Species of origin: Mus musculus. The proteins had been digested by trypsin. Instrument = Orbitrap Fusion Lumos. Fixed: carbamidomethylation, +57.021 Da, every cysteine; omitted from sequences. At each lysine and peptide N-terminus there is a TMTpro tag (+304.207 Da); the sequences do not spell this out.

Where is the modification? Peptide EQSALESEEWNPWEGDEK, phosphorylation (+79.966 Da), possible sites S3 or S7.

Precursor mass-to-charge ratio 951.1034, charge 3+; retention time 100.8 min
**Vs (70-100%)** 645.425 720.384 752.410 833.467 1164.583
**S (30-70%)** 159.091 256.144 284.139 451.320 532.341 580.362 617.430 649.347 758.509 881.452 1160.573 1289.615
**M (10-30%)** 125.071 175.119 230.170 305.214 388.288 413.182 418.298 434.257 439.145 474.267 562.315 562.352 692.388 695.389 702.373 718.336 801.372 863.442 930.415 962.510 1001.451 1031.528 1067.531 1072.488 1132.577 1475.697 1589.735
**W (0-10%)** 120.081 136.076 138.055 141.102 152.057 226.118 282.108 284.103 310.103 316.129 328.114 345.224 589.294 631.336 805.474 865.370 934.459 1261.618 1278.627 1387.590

site: S7 | peptide: EQSALES[+79.9663]EEWNPWEGDEK. Evidence: b3 at 649.347, b4 at 720.384 and b5 at 833.467. Fits S7. Does not fit S3.

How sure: 99%
Peak annotations: 451.320 y1, 580.362 y2, 695.389 y3, 752.410 y4, 881.452 y5, 1067.531 y6, 1164.583 y7, 1278.627 y8, 434.257 b1, 562.315 b2, 649.347 b3, 720.384 b4, 833.467 b5, 962.510 b6, 1387.590 b9, 562.352 y2-H2O, 863.442 y5-H2O, 631.336 b3-H2O, 702.373 b4-H2O, 1031.528 b7-H3PO4, 1160.573 b8-H3PO4, 1289.615 b9-H3PO4, 1475.697 b10-H3PO4, 1589.735 b11-H3PO4, 692.388 a4, 805.474 a5, 256.144 internal PW-CO, 284.139 internal PW, 316.129 internal EW, 413.182 internal PWE, 159.091 imm W, 305.214 cleaved tag